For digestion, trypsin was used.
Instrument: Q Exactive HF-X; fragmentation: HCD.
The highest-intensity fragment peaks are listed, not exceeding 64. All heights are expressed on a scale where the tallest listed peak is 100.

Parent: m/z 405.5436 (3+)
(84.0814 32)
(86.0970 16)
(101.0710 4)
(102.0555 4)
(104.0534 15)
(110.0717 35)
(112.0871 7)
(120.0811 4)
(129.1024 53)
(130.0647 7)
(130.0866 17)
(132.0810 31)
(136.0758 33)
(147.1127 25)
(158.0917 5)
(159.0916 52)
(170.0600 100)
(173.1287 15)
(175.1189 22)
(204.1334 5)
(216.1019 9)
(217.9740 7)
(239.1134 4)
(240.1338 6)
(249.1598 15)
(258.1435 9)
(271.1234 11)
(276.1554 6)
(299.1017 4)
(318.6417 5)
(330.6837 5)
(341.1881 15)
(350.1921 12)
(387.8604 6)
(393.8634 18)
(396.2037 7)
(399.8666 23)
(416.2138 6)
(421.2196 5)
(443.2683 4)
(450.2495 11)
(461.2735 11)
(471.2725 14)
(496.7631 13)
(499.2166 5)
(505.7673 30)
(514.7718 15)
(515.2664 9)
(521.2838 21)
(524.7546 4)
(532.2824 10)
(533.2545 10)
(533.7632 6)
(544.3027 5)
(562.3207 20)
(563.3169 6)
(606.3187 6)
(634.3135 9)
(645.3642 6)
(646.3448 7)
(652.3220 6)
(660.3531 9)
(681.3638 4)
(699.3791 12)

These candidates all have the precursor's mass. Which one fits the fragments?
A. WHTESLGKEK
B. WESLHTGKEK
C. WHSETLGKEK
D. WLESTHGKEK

Pick B, WESLHTGKEK.

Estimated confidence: very high, 99%
Peak annotations: 84.0814 is Imm-K-NH3, 86.0970 is Imm-L/I, 102.0555 is Imm-E, 110.0717 is Imm-H, 129.1024 is y1-H2O, 130.0866 is y1-NH3, 147.1127 is y1, 159.0916 is Imm-W, 258.1435 is y2-H2O, 276.1554 is y2, 341.1881 is y6-H2O²⁺, 350.1921 is y6²⁺, 399.8666 is precursor-NH3³⁺, 416.2138 is int TGKE, 450.2495 is y8²⁺, 461.2735 is y4, 505.7673 is y9-H2O²⁺, 514.7718 is y9²⁺, 544.3027 is y5-H2O, 562.3207 is y5, 681.3638 is y6-H2O, 699.3791 is y6